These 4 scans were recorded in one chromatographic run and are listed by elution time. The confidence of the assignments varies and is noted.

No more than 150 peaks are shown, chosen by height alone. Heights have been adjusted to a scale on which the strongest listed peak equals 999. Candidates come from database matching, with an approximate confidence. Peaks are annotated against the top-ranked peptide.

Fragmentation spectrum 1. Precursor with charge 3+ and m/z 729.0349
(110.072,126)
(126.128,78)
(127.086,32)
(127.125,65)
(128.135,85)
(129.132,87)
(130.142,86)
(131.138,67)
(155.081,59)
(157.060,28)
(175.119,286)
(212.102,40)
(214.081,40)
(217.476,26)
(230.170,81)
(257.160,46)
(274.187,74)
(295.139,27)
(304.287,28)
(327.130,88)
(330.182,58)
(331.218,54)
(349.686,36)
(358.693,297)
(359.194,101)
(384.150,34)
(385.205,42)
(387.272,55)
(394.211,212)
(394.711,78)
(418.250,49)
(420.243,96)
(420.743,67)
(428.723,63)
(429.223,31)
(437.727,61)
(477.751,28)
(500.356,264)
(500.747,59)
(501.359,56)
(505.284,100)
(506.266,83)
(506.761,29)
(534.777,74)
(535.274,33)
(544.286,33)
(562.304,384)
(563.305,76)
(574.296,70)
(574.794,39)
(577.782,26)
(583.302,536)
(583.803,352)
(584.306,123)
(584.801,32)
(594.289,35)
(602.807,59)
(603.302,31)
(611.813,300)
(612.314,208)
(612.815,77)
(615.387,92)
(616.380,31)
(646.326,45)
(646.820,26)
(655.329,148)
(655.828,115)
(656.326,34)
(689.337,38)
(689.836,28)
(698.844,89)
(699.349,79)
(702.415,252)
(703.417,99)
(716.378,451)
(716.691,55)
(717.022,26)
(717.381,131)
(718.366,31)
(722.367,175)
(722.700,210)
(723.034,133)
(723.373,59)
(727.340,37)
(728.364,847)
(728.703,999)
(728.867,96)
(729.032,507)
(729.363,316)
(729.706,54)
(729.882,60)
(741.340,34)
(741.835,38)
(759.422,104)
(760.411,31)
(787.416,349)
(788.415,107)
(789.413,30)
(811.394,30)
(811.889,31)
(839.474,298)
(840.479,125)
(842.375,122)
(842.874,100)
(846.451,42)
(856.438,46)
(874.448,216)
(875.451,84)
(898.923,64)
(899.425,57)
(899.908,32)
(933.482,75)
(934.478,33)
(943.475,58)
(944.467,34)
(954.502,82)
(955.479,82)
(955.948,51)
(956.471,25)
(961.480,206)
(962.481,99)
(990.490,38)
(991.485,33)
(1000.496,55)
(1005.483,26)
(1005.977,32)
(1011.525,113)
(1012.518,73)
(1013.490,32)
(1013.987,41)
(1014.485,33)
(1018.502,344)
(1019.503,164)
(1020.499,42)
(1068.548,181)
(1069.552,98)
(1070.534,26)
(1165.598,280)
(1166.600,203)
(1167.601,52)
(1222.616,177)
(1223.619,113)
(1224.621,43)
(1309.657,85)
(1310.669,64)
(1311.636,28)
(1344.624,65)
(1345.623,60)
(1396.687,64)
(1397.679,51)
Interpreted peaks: none made
Peptide call: no peptide assigned

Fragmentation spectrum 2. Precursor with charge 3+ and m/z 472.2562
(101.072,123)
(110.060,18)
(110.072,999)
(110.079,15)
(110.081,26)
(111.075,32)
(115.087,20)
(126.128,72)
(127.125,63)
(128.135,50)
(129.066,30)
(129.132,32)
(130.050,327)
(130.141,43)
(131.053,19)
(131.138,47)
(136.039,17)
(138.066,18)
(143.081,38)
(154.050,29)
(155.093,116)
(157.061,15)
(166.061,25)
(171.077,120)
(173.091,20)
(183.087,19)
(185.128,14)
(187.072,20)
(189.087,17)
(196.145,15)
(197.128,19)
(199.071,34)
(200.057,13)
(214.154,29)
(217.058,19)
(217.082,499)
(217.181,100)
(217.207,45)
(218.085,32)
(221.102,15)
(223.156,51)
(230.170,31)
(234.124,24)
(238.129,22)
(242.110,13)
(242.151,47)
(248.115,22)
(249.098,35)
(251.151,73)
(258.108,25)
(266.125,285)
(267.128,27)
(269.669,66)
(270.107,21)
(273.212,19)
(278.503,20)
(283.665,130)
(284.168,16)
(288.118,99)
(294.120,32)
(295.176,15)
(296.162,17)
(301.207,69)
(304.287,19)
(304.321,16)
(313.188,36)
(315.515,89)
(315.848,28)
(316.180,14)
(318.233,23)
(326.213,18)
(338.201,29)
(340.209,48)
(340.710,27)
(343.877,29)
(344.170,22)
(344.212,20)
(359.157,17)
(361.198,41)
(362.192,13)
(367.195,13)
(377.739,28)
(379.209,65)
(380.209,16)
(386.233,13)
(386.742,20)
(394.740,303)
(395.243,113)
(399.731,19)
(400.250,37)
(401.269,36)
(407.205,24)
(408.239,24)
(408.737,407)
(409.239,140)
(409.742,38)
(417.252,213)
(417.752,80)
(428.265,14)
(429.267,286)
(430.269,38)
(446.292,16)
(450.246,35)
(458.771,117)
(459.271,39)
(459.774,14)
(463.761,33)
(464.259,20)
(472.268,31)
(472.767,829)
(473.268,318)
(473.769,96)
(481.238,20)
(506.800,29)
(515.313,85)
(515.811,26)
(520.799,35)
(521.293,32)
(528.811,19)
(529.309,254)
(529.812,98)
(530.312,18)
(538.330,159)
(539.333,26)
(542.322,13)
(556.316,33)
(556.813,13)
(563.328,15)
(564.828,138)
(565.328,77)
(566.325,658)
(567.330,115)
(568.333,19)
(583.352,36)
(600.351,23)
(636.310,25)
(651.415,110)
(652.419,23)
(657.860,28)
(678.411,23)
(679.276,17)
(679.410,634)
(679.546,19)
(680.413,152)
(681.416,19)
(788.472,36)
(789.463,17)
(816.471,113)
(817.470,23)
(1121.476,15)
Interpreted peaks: none made
Peptide call: no confident match

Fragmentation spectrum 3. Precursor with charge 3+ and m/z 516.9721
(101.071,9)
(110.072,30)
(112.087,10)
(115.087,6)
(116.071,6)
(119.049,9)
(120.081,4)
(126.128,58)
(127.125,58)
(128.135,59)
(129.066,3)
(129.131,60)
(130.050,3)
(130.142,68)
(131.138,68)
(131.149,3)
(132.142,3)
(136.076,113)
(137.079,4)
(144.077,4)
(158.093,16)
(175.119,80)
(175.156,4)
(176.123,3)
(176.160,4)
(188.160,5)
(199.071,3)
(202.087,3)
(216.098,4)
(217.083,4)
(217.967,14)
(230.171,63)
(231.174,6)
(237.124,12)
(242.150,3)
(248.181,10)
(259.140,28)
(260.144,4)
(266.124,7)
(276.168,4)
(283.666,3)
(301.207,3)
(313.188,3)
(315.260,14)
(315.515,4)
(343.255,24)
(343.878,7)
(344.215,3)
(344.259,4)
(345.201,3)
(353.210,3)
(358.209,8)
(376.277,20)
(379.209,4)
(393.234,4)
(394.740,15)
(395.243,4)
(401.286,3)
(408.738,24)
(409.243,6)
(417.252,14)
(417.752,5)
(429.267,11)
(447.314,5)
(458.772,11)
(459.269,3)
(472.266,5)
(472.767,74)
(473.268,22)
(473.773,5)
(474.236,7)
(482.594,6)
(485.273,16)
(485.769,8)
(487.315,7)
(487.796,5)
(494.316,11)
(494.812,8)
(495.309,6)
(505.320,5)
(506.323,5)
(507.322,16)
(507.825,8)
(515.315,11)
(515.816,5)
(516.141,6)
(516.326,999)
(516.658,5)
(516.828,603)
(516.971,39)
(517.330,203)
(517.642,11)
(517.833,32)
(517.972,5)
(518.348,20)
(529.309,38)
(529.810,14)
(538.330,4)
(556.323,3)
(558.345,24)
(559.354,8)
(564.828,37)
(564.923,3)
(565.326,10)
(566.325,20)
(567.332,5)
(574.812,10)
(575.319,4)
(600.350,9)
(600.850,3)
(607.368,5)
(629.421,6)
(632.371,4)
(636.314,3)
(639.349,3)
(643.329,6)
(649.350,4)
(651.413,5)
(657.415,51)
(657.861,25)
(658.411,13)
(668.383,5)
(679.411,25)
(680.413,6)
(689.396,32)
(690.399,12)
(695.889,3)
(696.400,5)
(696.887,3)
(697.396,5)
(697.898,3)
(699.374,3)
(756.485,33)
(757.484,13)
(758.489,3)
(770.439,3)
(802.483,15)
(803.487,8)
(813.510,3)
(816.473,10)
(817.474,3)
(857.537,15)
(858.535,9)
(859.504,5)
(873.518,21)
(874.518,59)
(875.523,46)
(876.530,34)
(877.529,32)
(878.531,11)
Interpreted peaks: none made
Peptide call: unassigned

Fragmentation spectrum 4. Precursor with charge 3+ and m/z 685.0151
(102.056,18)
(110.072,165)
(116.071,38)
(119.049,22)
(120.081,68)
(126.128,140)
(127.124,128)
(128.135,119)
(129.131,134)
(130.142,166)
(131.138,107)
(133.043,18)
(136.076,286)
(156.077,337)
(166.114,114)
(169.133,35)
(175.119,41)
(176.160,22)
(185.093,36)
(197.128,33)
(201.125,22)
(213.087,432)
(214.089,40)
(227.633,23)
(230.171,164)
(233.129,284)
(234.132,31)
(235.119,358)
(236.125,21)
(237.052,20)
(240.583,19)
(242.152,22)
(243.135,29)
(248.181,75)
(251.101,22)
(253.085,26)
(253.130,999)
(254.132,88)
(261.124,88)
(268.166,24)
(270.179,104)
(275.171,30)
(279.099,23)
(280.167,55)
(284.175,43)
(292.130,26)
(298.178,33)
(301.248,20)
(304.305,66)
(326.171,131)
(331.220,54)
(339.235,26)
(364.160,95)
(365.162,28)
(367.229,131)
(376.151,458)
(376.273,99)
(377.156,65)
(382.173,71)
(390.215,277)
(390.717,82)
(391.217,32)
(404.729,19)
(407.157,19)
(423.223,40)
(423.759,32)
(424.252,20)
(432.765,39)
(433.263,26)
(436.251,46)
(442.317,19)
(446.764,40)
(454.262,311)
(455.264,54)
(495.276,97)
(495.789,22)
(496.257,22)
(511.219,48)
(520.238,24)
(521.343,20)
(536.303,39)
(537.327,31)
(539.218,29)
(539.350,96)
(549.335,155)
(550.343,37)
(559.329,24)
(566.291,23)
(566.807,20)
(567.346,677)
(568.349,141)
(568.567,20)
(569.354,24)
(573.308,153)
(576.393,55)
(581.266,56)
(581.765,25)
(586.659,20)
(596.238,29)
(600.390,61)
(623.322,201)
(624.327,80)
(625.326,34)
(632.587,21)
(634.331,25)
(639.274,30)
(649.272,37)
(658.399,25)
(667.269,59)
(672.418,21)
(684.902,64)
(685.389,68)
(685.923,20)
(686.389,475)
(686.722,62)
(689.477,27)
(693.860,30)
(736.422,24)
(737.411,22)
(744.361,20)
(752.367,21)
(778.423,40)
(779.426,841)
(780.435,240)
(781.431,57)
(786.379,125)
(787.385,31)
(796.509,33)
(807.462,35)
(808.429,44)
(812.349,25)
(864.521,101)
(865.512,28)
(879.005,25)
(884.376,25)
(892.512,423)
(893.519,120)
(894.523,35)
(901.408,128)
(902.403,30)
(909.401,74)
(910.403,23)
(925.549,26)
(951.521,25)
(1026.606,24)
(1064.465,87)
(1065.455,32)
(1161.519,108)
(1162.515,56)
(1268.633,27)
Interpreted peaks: none made
Peptide call: none found

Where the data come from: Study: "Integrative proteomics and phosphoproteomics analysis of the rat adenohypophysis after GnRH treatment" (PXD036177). Biological source: Rattus norvegicus. Conditions of this sample: material: adenohypophysis; multiplexed conditions: negative control and GnRH (gonadorelin) treated. The digest was prepared with trypsin. Mass spectrometer: Q Exactive HF. Fragmentation method: HCD.